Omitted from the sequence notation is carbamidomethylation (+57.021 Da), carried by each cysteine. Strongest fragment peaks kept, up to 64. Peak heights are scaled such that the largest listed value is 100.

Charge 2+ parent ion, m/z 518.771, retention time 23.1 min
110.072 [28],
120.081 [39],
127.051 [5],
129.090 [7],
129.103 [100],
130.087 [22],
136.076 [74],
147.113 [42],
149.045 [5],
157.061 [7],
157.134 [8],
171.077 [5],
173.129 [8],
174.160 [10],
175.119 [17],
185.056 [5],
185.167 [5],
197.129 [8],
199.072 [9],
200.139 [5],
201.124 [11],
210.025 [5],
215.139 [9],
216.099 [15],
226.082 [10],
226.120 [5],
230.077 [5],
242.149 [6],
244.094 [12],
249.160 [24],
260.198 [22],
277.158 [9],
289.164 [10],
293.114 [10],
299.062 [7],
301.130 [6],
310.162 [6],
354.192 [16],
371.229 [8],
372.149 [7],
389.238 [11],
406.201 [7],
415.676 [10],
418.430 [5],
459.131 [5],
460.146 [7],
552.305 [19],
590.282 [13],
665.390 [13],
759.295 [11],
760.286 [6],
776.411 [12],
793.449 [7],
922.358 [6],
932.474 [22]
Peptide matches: {"NEQLYELK": 0.99}
Molecular formula: C46H73N11O16; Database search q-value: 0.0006; Order taken from the database: N1-E2
Annotated peaks:
y1 +K	147.113
y2 +L	260.198
y3 +E	389.238
y4 +Y	552.305
y5 +L	665.390
y6 +Q	793.449
b2 +NE	244.094
b3 +Q	372.149
y1-18	129.103
y1-17	130.087
y3-18	371.229
b2-18	226.082
a2	216.099
int LYE	406.201
imm. Y	136.076

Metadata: Sample conditions: organism: Plasmodium falciparum; strain: NF54; extract: streptavidin pull-down of biotinylated proteins; method: nanoLC-MS/MS Orbitrap Exploris 480 DDA positive mode. Enzyme: trypsin. The method of fragmentation was HCD.